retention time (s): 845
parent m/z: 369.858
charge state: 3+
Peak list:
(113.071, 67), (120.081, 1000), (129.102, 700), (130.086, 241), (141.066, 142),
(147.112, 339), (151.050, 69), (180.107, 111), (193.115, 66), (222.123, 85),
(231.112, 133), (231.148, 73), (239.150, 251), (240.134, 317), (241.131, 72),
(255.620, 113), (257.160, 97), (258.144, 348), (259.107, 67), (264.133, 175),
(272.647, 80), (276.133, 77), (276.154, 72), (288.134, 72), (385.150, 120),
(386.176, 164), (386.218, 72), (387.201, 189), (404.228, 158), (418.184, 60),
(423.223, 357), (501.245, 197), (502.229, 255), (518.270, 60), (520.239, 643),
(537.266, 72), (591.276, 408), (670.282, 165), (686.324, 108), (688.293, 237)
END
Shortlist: no peptide assigned
Neutral mass: 1106.552 Da

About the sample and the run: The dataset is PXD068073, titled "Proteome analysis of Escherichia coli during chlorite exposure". Sample origin: Escherichia coli. Digestion protease: trypsin. The data come from Orbitrap Astral.